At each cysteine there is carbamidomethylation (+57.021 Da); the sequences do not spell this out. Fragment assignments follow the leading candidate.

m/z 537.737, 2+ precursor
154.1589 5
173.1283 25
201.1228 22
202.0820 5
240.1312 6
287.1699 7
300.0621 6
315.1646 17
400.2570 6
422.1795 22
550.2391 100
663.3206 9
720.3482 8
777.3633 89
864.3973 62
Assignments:
mz,ion
550.2391,y4
777.3633,y6
Putative IDs:
  (pyro)-QWLNMDER | 80%

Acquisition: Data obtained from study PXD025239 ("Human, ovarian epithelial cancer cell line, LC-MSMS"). Source organism: Homo sapiens. The study asks which proteins bind the secreted ECM1a isoform in ovarian cancer cells, comparing wild-type ECM1a with a mutant form. HA-tagged ECM1a-WT or ECM1a-MT was pulled down with anti-HA antibody from total lysates or membrane fractions of ECM1-silenced HeyA8 cells expressing each form, or from membrane fractions of parental HeyA8 cells treated with conditioned medium from those cells. Co-IP products were separated by SDS-PAGE and gel bands were analysed by LC-MS/MS. Experimental condition: strain: HeyA8; material: cells; genotype: ECM1 shRNA + HA-ECM1a wild type overexpression; extract: anti-HA co-IP, total cell lysate. Proteins were digested with trypsin. Measured on Q Exactive (HCD).